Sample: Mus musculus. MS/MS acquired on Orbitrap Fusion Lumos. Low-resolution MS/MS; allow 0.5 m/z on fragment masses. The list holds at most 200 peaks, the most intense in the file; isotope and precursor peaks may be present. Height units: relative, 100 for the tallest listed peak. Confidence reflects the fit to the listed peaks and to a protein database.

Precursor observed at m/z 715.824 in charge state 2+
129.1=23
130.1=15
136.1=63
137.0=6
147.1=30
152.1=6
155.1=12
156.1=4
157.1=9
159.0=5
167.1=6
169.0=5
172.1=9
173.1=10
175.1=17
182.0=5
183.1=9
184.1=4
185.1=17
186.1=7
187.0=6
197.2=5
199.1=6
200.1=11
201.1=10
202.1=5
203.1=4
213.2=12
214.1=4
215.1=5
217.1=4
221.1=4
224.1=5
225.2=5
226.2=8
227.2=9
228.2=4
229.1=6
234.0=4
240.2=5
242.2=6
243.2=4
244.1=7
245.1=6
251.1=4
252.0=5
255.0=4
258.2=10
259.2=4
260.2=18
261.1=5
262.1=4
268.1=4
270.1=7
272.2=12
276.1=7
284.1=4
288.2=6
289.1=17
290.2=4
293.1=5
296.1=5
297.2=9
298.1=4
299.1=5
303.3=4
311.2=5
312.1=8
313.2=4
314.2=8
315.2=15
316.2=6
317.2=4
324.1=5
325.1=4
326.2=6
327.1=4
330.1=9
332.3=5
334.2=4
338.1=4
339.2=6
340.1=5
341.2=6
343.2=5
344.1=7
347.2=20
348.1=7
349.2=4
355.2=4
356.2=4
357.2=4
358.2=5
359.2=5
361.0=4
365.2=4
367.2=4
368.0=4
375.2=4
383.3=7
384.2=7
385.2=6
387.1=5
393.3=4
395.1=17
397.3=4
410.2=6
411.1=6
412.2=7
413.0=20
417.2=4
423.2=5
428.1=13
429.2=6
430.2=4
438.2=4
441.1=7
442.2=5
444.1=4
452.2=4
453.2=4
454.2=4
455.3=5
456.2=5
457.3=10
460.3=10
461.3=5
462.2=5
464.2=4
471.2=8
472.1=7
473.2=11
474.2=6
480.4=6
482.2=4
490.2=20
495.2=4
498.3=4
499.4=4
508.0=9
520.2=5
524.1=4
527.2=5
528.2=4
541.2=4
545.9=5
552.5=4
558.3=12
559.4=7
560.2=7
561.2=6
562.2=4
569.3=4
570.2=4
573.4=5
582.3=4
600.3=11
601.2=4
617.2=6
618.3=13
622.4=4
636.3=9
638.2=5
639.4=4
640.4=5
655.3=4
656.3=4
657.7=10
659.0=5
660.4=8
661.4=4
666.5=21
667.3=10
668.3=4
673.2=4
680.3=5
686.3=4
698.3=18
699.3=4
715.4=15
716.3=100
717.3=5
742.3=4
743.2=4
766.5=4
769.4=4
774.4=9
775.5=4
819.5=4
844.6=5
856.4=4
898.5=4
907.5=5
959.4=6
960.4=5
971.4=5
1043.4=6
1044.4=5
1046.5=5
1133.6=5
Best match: QASSDS(ph)DSILSLK - 0.55 / QASS(ph)DSDSILSLK - 0.30 / QASSDSDS(ph)ILSLK - 0.05
Protein: Adenomatous polyposis coli protein (Apc, Q61315)
Position in protein: 2127-2139
Neutral mass: 1429.633 Da
Annotated peaks under the best match:
147.1	y1
129.1	y1-H2O
666.5	precursor-H3PO4^2
347.2	y3
260.2	y2
558.3	b6-H3PO4
200.1	b2
460.3	y4
172.1	a2
183.1	b2-NH3
471.2	b5-H2O
660.4	y6
270.1	b3-NH3
959.4	y9-H3PO4
242.2	y2-H2O
573.4	y5
638.2	b6-H2O
1133.6	y11-H3PO4
1046.5	y10-H3PO4
844.6	y8-H3PO4
182.0	b2-H2O
971.4	b9
357.2	b4-NH3
656.3	b6
661.4	y6 13C
673.2	b7-H3PO4